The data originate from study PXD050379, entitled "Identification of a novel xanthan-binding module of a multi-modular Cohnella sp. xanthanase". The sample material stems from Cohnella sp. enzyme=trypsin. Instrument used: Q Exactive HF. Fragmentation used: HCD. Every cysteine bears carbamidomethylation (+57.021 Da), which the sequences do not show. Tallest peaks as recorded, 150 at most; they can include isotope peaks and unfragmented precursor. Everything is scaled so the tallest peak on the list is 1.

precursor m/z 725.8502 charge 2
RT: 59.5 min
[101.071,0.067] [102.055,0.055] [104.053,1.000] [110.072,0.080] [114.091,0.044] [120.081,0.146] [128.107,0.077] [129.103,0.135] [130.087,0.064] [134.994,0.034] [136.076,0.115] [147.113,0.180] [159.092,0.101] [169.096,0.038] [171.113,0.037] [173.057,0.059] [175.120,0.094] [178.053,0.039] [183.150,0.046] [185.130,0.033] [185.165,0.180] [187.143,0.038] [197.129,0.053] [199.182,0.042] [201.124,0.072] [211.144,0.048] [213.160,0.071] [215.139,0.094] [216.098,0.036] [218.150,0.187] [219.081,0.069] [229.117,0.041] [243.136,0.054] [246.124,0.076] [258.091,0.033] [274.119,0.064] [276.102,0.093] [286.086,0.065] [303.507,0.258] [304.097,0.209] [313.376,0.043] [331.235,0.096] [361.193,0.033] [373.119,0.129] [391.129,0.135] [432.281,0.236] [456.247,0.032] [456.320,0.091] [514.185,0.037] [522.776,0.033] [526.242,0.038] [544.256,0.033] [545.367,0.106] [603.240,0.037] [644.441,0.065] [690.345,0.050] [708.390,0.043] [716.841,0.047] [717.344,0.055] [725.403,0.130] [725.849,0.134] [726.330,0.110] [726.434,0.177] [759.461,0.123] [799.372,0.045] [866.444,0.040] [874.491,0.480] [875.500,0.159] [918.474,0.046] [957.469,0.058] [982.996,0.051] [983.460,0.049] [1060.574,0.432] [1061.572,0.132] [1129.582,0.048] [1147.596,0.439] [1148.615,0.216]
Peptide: DGMSWDDVITLAK
Confidence: 99%
Elemental formula: C63H99N15O22S; Calculated mass: 1449.6810 Da; Error: +3.4 ppm; Backbone bonds with an ion: 11 of 12; Protein match: Extracellular solute-binding protein (KB449_16175, A0ABT6TIH9); Neutral mass: 1449.686 Da; Termini: one end was not made by the enzyme; Order not shown by the fragments: D1-G2
Assignments:
imm. M	104.05
y1-H2O	129.10
y1-NH3	130.09
y1	147.11
imm. W	159.09
b2	173.06
int(LA)	185.13
int(VI-CO)	185.17
int(IT-CO)	187.14
int(IT-H2O)	197.13
y2-NH3	201.12
int(VI)	213.16
int(IT)	215.14
y2	218.15
int(MS)	219.08
int(SW-CO)	246.12
int(SW)	274.12
a3	276.10
b3-H2O	286.09
b3	304.10
y3	331.24
b4-H2O	373.12
b4	391.13
y4	432.28
y5	545.37
y6	644.44
parent-H2O++	716.84
parent-NH3++	717.34
parent++	725.85
y7	759.46
y8	874.49
y8 13C	875.50
y9	1060.57
y9 13C	1061.57
y10-H2O	1129.58
y10	1147.60